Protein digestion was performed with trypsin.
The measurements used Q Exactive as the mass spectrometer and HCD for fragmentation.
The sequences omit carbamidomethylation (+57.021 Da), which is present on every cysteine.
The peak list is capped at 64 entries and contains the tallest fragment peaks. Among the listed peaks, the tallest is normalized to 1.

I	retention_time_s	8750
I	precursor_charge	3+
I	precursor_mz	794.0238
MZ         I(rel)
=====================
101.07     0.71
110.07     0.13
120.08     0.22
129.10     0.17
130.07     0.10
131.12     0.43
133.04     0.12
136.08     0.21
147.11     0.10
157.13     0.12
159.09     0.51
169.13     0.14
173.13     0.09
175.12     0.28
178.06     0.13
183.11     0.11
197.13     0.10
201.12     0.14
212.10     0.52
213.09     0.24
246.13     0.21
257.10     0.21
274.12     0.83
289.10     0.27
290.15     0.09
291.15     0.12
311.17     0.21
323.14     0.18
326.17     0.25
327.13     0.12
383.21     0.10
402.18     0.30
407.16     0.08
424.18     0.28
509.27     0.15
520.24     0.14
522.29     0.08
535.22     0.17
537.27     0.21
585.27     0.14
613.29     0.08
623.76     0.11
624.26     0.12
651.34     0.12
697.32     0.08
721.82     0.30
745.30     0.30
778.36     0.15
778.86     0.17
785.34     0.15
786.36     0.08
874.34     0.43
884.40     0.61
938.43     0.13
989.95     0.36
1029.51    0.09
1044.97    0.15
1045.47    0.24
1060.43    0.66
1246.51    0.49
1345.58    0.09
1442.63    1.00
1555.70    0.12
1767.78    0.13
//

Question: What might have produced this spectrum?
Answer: LCQPNPDLPVWWECGTHDR, probability 0.99

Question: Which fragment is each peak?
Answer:
101.07  imm(Q)
110.07  imm(H)
133.04  imm(C(cam))
159.09  imm(W)
169.13  int PV-28
175.12  y1
197.13  int PV
212.10  int PN
213.09  int PD
246.13  a2
274.12  b2
289.10  int CQ
290.15  y2
326.17  int PDL
327.13  int NPD
383.21  int PVW
402.18  b3
424.18  int PNPD
522.29  int PDLPV
537.27  int PNPDL
585.27  y5
623.76  y9^2
624.26  y9^2 isotope
721.82  y11^2
745.30  y6
778.36  y12^2
778.86  y12^2 isotope
874.34  y7
884.40  y14^2
938.43  b8
989.95  y16^2
1044.97  y17-18^2
1045.47  y17-17^2
1060.43  y8
1246.51  y9
1345.58  y10
1442.63  y11
1555.70  y12
1767.78  y14

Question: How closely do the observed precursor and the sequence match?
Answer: The mass error is -1.2 ppm, as the calculated m/z is 794.0248.

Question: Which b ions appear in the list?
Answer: b2, b3 and b8.

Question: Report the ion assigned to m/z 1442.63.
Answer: m/z 1442.63 is identified as y11, representing the last 11 residues (PVWWECGTHDR), charge 1+.

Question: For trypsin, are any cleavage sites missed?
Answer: Missed cleavages: none.